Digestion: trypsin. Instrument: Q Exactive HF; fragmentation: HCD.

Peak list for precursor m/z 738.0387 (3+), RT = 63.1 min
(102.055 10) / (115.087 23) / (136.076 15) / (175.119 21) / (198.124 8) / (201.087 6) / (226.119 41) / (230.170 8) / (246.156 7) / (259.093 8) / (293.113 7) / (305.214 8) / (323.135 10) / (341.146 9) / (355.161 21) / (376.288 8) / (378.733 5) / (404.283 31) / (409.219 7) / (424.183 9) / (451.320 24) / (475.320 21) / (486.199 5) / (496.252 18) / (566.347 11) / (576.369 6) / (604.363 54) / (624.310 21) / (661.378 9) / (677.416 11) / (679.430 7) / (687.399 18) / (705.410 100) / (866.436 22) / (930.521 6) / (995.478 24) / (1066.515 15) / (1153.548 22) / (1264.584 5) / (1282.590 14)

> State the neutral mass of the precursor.
With 1.00728 as the proton mass, (m/z − 1.00728) × 3 = 2211.094 Da.

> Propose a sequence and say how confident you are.
[+304.2071]-VAETPQESAEEIQSYAR
Estimated confidence: almost certain, 99%

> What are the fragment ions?
y1 at 175.119 | y2 at 246.156 | y3 at 409.219 | y4 at 496.252 | y5 at 624.310 | y7 at 866.436 | y8 at 995.478 | y9 at 1066.515 | y10 at 1153.548 | y11 at 1282.590 | b1 at 404.283 | b2 at 475.320 | b3 at 604.363 | b4 at 705.410 | b6 at 930.521 | y11-H2O at 1264.584 | b4-H2O at 687.399 | a1 at 376.288 | a3 at 576.369 | a4 at 677.416 | internal-PQ-CO at 198.124 | internal-AE at 201.087 | internal-PQ at 226.119 | internal-EE at 259.093 | internal-PQE at 355.161 | Imm-E at 102.055 | Imm-Y at 136.076 | whole tag at 305.214

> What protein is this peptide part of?
ABC transporter E family member 2 (ABCE2, Q8LPJ4), residues 333 to 349.

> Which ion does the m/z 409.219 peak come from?
m/z 409.219 is y3: the last 3 residues (YAR), charge 1+.

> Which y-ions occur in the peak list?
y1, y2, y3, y4, y5, y7, y8, y9, y10 and y11.